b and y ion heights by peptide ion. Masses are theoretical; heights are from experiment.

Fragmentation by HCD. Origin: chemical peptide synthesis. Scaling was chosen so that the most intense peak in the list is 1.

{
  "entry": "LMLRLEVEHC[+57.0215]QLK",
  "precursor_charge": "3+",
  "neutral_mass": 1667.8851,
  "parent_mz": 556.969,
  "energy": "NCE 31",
  "mz": [147.113, 245.132, 257.662, 260.197, 343.176, 378.725, 388.255, 407.697, 428.260, 457.232, 514.317, 548.286, 561.310, 578.295, 641.326, 656.346, 685.345, 705.355, 712.888, 756.444, 761.897, 778.408, 814.388, 855.512, 913.456, 984.555, 1121.614],
  "I": [0.352, 0.127, 0.015, 0.094, 0.344, 0.063, 0.044, 0.064, 0.063, 0.116, 0.047, 0.448, 0.158, 0.017, 0.170, 0.067, 0.364, 0.561, 1.000, 0.399, 0.218, 0.954, 0.173, 0.198, 0.069, 0.275, 0.042],
  "assignment": ["y1+", "b2+", "b4++", "y2+", "y5++", "b6++", "y3+", "y6++", "b7++", "y7++", "b4+", "y4+", "b9++", "y9++", "b10++", "y10++", "y5+", "b11++", "y11++", "b6+", "b12++", "y12++", "y6+", "b7+", "y7+", "b8+", "b9+"]
}

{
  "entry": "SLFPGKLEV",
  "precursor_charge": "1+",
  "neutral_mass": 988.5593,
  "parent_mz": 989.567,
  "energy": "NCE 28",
  "mz": [201.123, 348.192, 445.245, 488.308, 630.361, 642.382, 743.445, 789.451, 872.488],
  "I": [0.025, 0.025, 0.019, 0.049, 0.051, 1.000, 0.302, 0.193, 0.213],
  "assignment": ["b2+", "b3+", "b4+", "y4+", "b6+", "y6+", "b7+", "y7+", "b8+"]
}

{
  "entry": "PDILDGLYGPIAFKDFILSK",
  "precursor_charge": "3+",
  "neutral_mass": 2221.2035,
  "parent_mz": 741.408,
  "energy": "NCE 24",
  "mz": [147.113, 213.087, 234.145, 326.171, 347.229, 439.255, 499.289, 534.808, 554.282, 607.381, 611.304, 639.876, 668.387, 722.408, 724.388, 749.919, 750.909, 806.461, 808.422, 834.972, 850.503, 887.451, 892.485, 944.472, 949.027, 997.572, 1005.569, 1063.083, 1068.609, 1154.609],
  "I": [0.080, 0.856, 0.131, 1.000, 0.058, 0.417, 0.049, 0.044, 0.449, 0.066, 0.078, 0.094, 0.360, 0.111, 0.189, 0.457, 0.192, 0.092, 0.058, 0.636, 0.047, 0.066, 0.829, 0.058, 0.605, 0.072, 0.349, 0.193, 0.050, 0.025],
  "assignment": ["y1+", "b2+", "y2+", "b3+", "y3+", "b4+", "y8++", "y9++", "b5+", "y5+", "b6+", "y11++", "y12++", "y6+", "b7+", "y13++", "b14++", "y14++", "b15++", "y15++", "y7+", "b8+", "y16++", "b9+", "y17++", "y8+", "y18++", "y19++", "y9+", "b11+"]
}

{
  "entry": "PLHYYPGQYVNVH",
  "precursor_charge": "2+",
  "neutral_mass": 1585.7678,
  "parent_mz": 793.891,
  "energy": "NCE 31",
  "mz": [156.077, 255.145, 348.203, 369.188, 468.257, 478.735, 511.266, 560.267, 631.320, 674.330, 688.823, 759.378, 816.400, 913.453, 956.462, 1076.516, 1119.526, 1218.594, 1239.579, 1332.637, 1431.706],
  "I": [1.000, 0.216, 0.507, 0.234, 0.091, 0.053, 0.489, 0.112, 0.062, 0.365, 0.290, 0.106, 0.049, 0.771, 0.113, 0.272, 0.084, 0.074, 0.229, 0.091, 0.100],
  "assignment": ["y1+", "y2+", "b3+", "y3+", "y4+", "b8++", "b4+", "b9++", "y5+", "b5+", "y11++", "y6+", "y7+", "y8+", "b8+", "y9+", "b9+", "b10+", "y10+", "b11+", "b12+"]
}

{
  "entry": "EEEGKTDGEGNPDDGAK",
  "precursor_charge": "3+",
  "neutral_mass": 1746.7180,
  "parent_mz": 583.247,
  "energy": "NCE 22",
  "mz": [259.092, 301.643, 358.664, 387.175, 480.207, 573.731, 602.278, 680.802, 716.321, 745.324, 773.342],
  "I": [0.080, 0.486, 0.142, 0.127, 0.053, 0.195, 1.000, 0.184, 0.072, 0.283, 0.263],
  "assignment": ["b2+", "y6++", "y7++", "y8++", "y10++", "b11++", "y6+", "y14++", "y7+", "y15++", "y8+"]
}

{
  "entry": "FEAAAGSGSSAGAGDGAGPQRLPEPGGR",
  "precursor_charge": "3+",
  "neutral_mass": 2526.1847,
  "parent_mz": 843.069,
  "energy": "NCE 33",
  "mz": [175.119, 277.118, 348.155, 386.215, 419.193, 490.230, 612.310, 646.347, 703.860, 725.394, 732.371, 767.890, 796.400, 831.919, 875.435, 918.951, 947.462, 990.978, 1019.488, 1055.007, 1090.526, 1126.044, 1291.687],
  "I": [0.158, 0.596, 0.516, 0.438, 0.117, 0.035, 0.098, 1.000, 0.024, 0.044, 0.096, 0.039, 0.263, 0.180, 0.187, 0.140, 0.372, 0.257, 0.832, 0.501, 0.224, 0.234, 0.035],
  "assignment": ["y1+", "b2+", "b3+", "y4+", "b4+", "b5+", "y6+", "y13++", "y14++", "y7+", "y15++", "y16++", "y17++", "y18++", "y19++", "y20++", "y21++", "y22++", "y23++", "y24++", "y25++", "y26++", "y13+"]
}